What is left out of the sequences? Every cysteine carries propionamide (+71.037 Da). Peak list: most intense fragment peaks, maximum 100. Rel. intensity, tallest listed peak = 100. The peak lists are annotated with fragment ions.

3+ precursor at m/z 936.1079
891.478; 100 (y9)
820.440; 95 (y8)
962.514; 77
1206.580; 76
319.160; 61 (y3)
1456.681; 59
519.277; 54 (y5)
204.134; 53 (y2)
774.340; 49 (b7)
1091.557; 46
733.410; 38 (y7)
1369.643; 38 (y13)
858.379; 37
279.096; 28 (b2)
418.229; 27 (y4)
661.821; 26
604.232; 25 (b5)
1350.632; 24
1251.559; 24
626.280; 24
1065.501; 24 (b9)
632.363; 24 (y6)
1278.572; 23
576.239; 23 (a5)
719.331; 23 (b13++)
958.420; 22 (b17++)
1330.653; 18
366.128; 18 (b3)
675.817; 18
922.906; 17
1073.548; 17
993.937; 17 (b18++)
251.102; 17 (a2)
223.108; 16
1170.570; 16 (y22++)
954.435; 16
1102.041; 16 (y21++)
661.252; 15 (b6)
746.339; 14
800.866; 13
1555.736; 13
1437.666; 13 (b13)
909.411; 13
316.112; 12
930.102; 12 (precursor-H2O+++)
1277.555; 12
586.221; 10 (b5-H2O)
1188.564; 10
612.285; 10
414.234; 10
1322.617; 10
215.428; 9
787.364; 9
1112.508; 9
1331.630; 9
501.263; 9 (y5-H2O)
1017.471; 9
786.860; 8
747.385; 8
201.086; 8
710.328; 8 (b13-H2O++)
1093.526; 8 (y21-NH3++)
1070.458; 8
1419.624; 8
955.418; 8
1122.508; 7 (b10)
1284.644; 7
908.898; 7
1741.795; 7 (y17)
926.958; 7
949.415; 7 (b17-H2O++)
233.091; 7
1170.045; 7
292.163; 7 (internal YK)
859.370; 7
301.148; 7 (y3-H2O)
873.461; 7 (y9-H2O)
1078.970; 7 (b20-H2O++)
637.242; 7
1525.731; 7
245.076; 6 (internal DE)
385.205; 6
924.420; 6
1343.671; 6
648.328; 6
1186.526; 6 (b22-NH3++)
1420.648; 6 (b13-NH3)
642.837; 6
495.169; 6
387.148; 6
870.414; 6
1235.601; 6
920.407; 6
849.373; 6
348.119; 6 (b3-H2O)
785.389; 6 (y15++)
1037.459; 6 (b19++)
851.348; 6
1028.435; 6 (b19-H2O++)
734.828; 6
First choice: YDSTHGLYKGDVTFDESASTLTVDGK (prob. 45%) or YDSTHGLYKGDVTFDEASSTLTVDGK (prob. 30%)
Neutral mass: 2805.302 Da

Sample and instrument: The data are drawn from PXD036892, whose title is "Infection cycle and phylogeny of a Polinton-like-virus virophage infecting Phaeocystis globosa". Experimental condition: method: Q Exactive HF. The protein sample was treated with trypsin for digestion. MS/MS fragmentation: HCD.